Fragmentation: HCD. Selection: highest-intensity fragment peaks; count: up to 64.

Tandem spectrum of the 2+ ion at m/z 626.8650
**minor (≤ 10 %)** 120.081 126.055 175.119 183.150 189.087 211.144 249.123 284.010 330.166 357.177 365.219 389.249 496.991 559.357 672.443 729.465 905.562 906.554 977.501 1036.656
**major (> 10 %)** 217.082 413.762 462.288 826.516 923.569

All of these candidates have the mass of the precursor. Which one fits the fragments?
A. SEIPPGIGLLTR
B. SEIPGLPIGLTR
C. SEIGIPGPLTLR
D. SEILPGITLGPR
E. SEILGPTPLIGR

Final answer: A, SEIPPGIGLLTR. b and y ions that find a matching peak: 12 for A, 10 for B, 7 for C, 6 for D and 6 for E.

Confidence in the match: near certain, 99%
Interpreted peaks:
175.119 → y1 +R
389.249 → y3 +LT
559.357 → y5 +GL
672.443 → y6 +I
729.465 → y7 +G
826.516 → y8 +P
413.762 → y8^2
923.569 → y9 +P
462.288 → y9^2
1036.656 → y10 +I
217.082 → b2 +SE
330.166 → b3 +I
905.562 → y9-18
189.087 → a2
183.150 → internal IP-28
211.144 → internal IP
365.219 → internal IPPG